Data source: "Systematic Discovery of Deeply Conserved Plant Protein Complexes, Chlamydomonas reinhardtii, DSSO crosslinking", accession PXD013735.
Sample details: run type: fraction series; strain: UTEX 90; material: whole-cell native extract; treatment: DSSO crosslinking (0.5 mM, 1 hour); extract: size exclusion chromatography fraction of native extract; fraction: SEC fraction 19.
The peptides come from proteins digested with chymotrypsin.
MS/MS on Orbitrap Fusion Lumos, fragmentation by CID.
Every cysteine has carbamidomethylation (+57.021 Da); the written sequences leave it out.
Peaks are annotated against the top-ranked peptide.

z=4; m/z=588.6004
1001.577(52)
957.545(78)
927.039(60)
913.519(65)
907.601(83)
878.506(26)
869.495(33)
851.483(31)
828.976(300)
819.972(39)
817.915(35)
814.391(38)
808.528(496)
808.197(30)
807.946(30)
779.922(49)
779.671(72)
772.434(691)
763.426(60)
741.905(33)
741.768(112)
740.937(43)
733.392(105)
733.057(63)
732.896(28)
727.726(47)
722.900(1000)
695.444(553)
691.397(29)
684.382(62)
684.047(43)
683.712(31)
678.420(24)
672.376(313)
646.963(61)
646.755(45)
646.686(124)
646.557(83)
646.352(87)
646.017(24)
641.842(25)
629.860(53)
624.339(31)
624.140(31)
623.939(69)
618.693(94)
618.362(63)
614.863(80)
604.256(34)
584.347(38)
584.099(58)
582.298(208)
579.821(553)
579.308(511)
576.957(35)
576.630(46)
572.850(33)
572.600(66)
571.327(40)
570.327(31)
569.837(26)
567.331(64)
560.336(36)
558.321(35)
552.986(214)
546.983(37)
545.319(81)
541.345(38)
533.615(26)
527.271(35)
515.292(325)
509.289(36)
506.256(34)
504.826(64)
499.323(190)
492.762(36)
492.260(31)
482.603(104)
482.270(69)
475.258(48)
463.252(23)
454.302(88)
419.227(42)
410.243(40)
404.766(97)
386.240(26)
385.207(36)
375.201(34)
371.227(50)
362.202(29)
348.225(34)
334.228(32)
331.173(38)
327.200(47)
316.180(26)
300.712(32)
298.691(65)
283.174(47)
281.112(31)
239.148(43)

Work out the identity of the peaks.
298.691 [b6++]; 300.712 [y5++]; 348.225 [b7++]; 371.227 [int(GSLL)]; 386.240 [b4]; 404.766 [b8++]; 410.243 [y10+++]; 454.302 [b9++]; 482.270 [y12+++]; 482.603 [y12+++ M+1]; 499.323 [b5]; 504.826 [b10++]; 515.292 [y13+++]; 541.345 [y9++]; 552.986 [y14+++]; 572.600 [parent-CH4SO++++]; 572.850 [parent-CH4SO++++ M+1]; 584.099 [parent-H2O++++]; 584.347 [parent-NH3++++]; 614.863 [y10++]; 618.362 [y16+++]; 618.693 [y16+++ M+1]; 672.376 [y11++]; 678.420 [b7-NH3]; 684.382 [b13++]; 695.444 [b7]; 722.900 [y12++]; 741.768 [y20+++]; 763.426 [y13-H2O++]; 772.434 [y13++]; 808.528 [b8]; 819.972 [y14-H2O++]; 828.976 [y14++]; 878.506 [y15++]; 907.601 [b9]; 927.039 [y16++]

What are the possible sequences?
KGSLLPVLVTDM(ox)PLRDAIRKL (very high)

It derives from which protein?
Phosphate acetyltransferase (CHLRE_09g396650v5, A8IZZ9), residues 384 to 404.

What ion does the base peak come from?
Assignment for m/z 722.900: y12++, i.e. the last 12 residues (TDMPLRDAIRKL), charge 2+.